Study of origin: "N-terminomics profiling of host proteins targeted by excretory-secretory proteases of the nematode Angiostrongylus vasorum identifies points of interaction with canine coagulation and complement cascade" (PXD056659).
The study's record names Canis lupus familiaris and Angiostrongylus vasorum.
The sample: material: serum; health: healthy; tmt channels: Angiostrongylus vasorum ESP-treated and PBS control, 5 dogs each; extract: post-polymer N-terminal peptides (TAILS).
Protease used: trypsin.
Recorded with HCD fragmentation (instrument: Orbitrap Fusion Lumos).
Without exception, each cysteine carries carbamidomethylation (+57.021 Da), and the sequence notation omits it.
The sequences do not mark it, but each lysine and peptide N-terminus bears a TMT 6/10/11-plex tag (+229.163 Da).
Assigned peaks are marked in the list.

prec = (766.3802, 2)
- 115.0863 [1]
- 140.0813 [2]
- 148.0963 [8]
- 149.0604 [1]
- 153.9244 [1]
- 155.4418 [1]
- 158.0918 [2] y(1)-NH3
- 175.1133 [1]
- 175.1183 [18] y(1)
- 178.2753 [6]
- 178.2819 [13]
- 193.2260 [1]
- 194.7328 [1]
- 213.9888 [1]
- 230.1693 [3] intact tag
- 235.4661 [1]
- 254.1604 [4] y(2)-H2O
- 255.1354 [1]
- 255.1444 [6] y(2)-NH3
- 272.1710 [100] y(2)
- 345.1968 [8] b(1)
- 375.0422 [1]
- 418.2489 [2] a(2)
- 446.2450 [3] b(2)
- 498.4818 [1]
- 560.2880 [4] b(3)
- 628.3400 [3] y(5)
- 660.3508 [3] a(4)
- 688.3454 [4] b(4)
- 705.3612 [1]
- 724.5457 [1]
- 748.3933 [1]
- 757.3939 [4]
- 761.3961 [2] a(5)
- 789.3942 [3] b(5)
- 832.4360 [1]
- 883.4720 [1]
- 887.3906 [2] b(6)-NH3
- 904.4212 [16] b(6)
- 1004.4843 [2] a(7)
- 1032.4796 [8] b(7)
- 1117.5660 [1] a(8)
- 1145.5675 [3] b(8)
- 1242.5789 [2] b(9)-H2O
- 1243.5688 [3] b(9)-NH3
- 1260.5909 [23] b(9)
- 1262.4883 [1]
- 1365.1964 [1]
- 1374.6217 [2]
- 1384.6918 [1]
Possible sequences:
1. DTNQTDQIDPR: 99%
Formula: C59[13C]4H103N18[15N]O25 | Calculated monoisotopic mass: 1530.7477 Da | Share of listed intensity explained: 79% | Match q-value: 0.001 | From protein: Vitamin K-dependent protein C (PROC, Q28278) | Position in protein: 200-210 | Neutral mass: 1530.746 Da | Order taken from the database: none